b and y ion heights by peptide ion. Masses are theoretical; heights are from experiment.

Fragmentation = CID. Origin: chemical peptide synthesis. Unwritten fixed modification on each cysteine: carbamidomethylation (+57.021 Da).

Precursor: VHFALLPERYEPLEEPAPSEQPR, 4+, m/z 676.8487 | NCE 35
237.135(1%) "b2"
265.140(1%) "y4++"
272.172(1%) "y2"
341.208(1%) "b6++"
357.182(35%) "y6++"
384.203(1%) "b3"
389.734(1%) "b7++"
392.701(1%) "y7++"
400.230(2%) "y3"
441.227(47%) "y8++"
452.575(1%) "b11+++"
455.240(1%) "b4"
484.926(1%) "b12+++"
505.749(5%) "y9++"
522.621(2%) "b13+++"
529.273(4%) "y4"
532.306(1%) "b9++"
568.324(2%) "b5"
570.270(1%) "y10++"
599.964(1%) "y15+++"
608.649(17%) "b15+++"
613.838(1%) "b10++"
616.305(8%) "y5"
641.000(29%) "b16+++"
642.978(1%) "y16+++"
664.679(18%) "b17+++"
681.408(2%) "b6"
713.023(58%) "y18+++"
713.358(58%) "y6"
726.885(3%) "b12++"
769.055(1%) "b20+++"
774.397(1%) "y20+++"
783.427(16%) "b13++"
784.395(7%) "y7"
823.420(1%) "y21+++"
847.949(30%) "b14++"
869.106(1%) "y22+++"
881.448(16%) "y8"
899.442(1%) "y15++"
912.470(100%) "b15++"
963.963(1%) "y16++"
996.515(43%) "b17++"
1010.490(1%) "y9"
1012.490(1%) "y17++"
1063.605(1%) "b9"
1069.032(1%) "y18++"
1125.574(1%) "y19++"
1139.533(1%) "y10"
1153.079(1%) "b20++"
1226.668(1%) "b10"
1355.711(1%) "b11"
1565.848(1%) "b13"
1694.890(1%) "b14"

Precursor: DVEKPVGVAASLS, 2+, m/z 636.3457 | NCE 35
215.103(3%) "b2"
219.134(4%) "y2"
306.166(5%) "y3"
334.684(1%) "b6++"
344.145(5%) "b3"
363.195(1%) "b7++"
377.203(4%) "y4"
448.240(55%) "y5"
448.248(55%) "b9++"
464.777(1%) "y10++"
472.240(7%) "b4"
483.766(9%) "b10++"
527.282(26%) "b11++"
529.298(11%) "y11++"
547.309(2%) "y6"
569.293(1%) "b5"
578.832(3%) "y12++"
583.824(65%) "b12++"
604.330(8%) "y7"
668.361(11%) "b6"
703.398(1%) "y8"
725.383(2%) "b7"
800.451(11%) "y9"
824.451(100%) "b8"
895.488(12%) "b9"
928.546(6%) "y10"
966.525(20%) "b10"
1053.557(17%) "b11"
1057.589(6%) "y11"
1166.642(1%) "b12"

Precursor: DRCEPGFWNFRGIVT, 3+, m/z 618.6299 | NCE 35
219.134(4%) "y2"
272.135(1%) "b2"
273.174(1%) "y5++"
329.634(1%) "b5++"
332.218(1%) "y3"
346.708(1%) "y6++"
358.145(1%) "b6++"
389.239(1%) "y4"
403.730(1%) "y7++"
431.679(5%) "b7++"
432.166(2%) "b3"
496.769(4%) "y8++"
524.719(6%) "b8++"
545.341(2%) "y5"
561.209(2%) "b4"
570.303(1%) "y9++"
581.740(4%) "b9++"
598.814(1%) "y10++"
647.341(2%) "y11++"
655.275(3%) "b10++"
658.261(1%) "b5"
692.409(2%) "y6"
711.862(1%) "y12++"
715.283(1%) "b6"
733.325(3%) "b11++"
761.836(4%) "b12++"
791.877(1%) "y13++"
806.452(3%) "y7"
818.378(86%) "b13++"
862.351(4%) "b7"
867.912(100%) "b14++"
992.531(2%) "y8"
1048.431(1%) "b8"
1139.600(1%) "y9"
1162.474(1%) "b9"
1196.621(1%) "y10"
1309.542(1%) "b10"

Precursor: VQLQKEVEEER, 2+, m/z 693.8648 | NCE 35
228.134(31%) "b2"
299.190(1%) "b5++"
304.162(40%) "y2"
331.161(1%) "y5++"
341.218(16%) "b3"
395.682(1%) "y6++"
413.245(1%) "b7++"
433.204(24%) "y3"
459.730(10%) "y7++"
469.277(9%) "b4"
477.766(1%) "b8++"
523.759(4%) "y8++"
542.288(1%) "b9++"
562.247(33%) "y4"
580.301(100%) "y9++"
597.372(5%) "b5"
644.331(30%) "y10++"
661.315(52%) "y5"
726.414(15%) "b6"
790.358(83%) "y6"
825.483(13%) "b7"
918.453(97%) "y7"
954.525(15%) "b8"
1046.511(55%) "y8"
1083.568(26%) "b9"
1159.595(80%) "y9"
1212.611(8%) "b10"
1287.654(1%) "y10"

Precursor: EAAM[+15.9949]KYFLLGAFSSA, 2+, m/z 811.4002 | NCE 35
264.119(4%) "y3"
272.124(1%) "b3"
411.187(22%) "y4"
419.159(1%) "b4"
429.197(1%) "b7++"
482.225(8%) "y5"
539.246(30%) "y6"
542.281(2%) "b9++"
547.254(7%) "b5"
570.792(4%) "b10++"
602.324(6%) "y11++"
606.310(21%) "b11++"
652.330(43%) "y7"
675.842(22%) "y12++"
679.844(29%) "b12++"
710.318(35%) "b6"
711.360(22%) "y13++"
723.360(42%) "b13++"
765.414(40%) "y8"
766.876(100%) "b14++"
857.386(23%) "b7"
912.483(11%) "y9"
970.470(35%) "b8"
1075.546(8%) "y10"
1083.554(73%) "b9"
1140.576(12%) "b10"
1203.641(8%) "y11"
1211.613(33%) "b11"
1350.676(5%) "y12"
1358.681(8%) "b12"
1421.713(1%) "y13"
1445.713(1%) "b13"
1492.750(1%) "y14"

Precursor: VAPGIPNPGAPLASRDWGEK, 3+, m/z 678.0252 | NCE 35
268.166(3%) "b3"
276.155(1%) "y2"
325.187(2%) "b4"
438.271(24%) "b5"
439.212(6%) "y7++"
519.256(1%) "y4"
531.272(1%) "y9++"
615.317(1%) "y11++"
634.283(1%) "y5"
643.828(1%) "y12++"
649.367(2%) "b7"
692.354(1%) "y13++"
699.896(1%) "b15++"
746.420(1%) "b8"
749.376(1%) "y14++"
757.410(1%) "b16++"
790.384(1%) "y6"
797.902(100%) "y15++"
803.441(1%) "b9"
850.449(1%) "b17++"
874.478(1%) "b10"
877.416(1%) "y7"
878.960(2%) "b18++"
882.955(5%) "y17++"
931.481(34%) "y18++"
943.481(1%) "b19++"
1229.627(1%) "y11"

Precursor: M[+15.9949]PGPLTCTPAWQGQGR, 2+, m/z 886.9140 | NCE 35
302.117(2%) "b3"
360.199(1%) "y3"
399.170(1%) "b4"
417.220(17%) "y4"
450.228(1%) "y8++"
512.254(6%) "b5"
545.279(19%) "y5"
580.767(1%) "y10++"
613.301(5%) "b6"
631.291(2%) "y11++"
687.833(1%) "y12++"
731.358(11%) "y6"
736.359(15%) "y13++"
764.870(100%) "y14++"
773.332(5%) "b7"
802.395(4%) "y7"
813.396(13%) "y15++"
874.380(10%) "b8"
899.448(70%) "y8"
971.432(1%) "b9"
1000.496(28%) "y9"
1042.470(2%) "b10"
1160.527(37%) "y10"
1228.549(5%) "b11"
1261.574(32%) "y11"
1356.608(3%) "b12"
1374.658(3%) "y12"
1413.629(1%) "b13"
1471.711(19%) "y13"
1528.733(7%) "y14"
1541.688(1%) "b14"
1598.709(1%) "b15"
1625.785(2%) "y15"

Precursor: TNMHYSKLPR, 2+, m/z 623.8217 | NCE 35
175.119(1%) "y1"
216.098(11%) "b2"
272.172(30%) "y2"
324.134(3%) "b5++"
347.138(3%) "b3"
382.227(5%) "y6++"
385.256(44%) "y3"
450.756(61%) "y7++"
484.197(30%) "b4"
488.239(4%) "b8++"
513.351(18%) "y4"
516.276(84%) "y8++"
536.766(12%) "b9++"
573.298(20%) "y9++"
600.383(93%) "y5"
647.261(29%) "b5"
734.293(9%) "b6"
763.446(100%) "y6"
862.388(17%) "b7"
900.505(49%) "y7"
975.472(18%) "b8"
1031.546(13%) "y8"
1072.524(8%) "b9"
1145.588(1%) "y9"

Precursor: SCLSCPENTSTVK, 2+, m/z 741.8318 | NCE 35
246.181(1%) "y2"
248.070(9%) "b2"
325.179(1%) "y6++"
347.229(2%) "y3"
361.154(13%) "b3"
434.261(5%) "y4"
438.227(1%) "y8++"
448.186(9%) "b4"
518.242(4%) "y9++"
535.309(5%) "y5"
561.758(1%) "y10++"
608.217(17%) "b5"
618.300(7%) "y11++"
649.352(5%) "y6"
698.316(3%) "y12++"
705.269(1%) "b6"
778.394(2%) "y7"
834.312(2%) "b7"
875.447(100%) "y8"
948.355(2%) "b8"
1035.478(39%) "y9"
1049.403(4%) "b9"
1122.510(49%) "y10"
1136.435(1%) "b10"
1235.594(21%) "y11"
1237.482(2%) "b11"
1336.551(5%) "b12"